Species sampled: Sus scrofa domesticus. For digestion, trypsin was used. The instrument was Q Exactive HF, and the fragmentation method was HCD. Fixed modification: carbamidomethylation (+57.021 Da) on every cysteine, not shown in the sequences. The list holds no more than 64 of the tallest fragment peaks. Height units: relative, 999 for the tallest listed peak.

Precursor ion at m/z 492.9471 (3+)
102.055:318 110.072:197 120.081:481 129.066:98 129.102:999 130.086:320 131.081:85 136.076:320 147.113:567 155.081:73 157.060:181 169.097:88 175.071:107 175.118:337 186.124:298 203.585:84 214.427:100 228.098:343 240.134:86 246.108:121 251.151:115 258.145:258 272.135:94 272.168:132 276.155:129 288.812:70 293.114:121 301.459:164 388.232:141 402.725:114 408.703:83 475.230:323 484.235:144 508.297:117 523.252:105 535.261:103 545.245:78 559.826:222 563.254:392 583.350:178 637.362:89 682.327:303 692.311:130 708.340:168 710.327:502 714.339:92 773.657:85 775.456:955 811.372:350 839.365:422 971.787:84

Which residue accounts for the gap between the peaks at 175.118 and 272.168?
The two peaks differ by 97.050; this matches proline (P), residue mass 97.053.

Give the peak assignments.
y1 +R (175.118), y2 +P (272.168), y3 2+ +V (186.124), y4 +H (508.297), y7 +PAV (775.456), y7 2+ (388.232), y11 2+ (559.826), b2 +SS (175.071), b3 +A (246.108), b2-H2O (157.060), b3-H2O (228.098), imm(H) (110.072)

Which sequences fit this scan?
1) SSALSAGKPAVHVPR: 99%

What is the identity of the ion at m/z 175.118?
It is y1 at m/z 175.118: the last residue (R), charge 1+.